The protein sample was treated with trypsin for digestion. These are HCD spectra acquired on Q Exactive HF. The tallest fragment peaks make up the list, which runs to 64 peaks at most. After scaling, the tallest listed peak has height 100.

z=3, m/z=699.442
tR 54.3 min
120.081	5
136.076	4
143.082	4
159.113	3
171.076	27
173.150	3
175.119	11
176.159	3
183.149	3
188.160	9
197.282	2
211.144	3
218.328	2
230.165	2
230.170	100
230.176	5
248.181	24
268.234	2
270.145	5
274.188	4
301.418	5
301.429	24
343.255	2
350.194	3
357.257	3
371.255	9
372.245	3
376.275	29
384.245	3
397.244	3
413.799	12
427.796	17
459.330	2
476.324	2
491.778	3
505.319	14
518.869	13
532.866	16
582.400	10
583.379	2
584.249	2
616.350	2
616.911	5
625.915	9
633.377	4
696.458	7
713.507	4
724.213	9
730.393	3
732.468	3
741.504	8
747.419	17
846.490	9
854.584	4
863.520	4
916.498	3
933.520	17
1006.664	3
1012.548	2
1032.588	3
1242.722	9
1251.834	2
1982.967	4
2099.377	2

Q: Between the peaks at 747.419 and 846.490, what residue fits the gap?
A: The spacing of 99.071 matches valine (V), whose residue mass is 99.068.

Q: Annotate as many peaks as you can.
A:
- 376.275: y1
- 505.319: y2
- 633.377: y3
- 747.419: y4
- 846.490: y5
- 933.520: y6
- 1032.588: y7
- 1242.722: y9
- 384.245: b2
- 741.504: b3
- 371.255: b3(2+)
- 854.584: b4
- 427.796: b4(2+)
- 476.324: b5(2+)
- 532.866: b6(2+)
- 582.400: b7(2+)
- 625.915: b8(2+)
- 732.468: b10(2+)
- 616.350: y3-NH3
- 730.393: y4-NH3
- 916.498: y6-NH3
- 616.911: b8-H2O(2+)
- 713.507: a3
- 397.244: int(PLVS)
- 230.170: intact tag

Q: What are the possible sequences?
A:
1. [+229.1629]-PGK[+229.1629]LPLVSVNQEK[+229.1629] (prob. 99%)

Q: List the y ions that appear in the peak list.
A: y1, y2, y3, y4, y5, y6, y7 and y9.

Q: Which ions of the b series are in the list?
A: b2, b3, b4, b5, b6, b7, b8 and b10.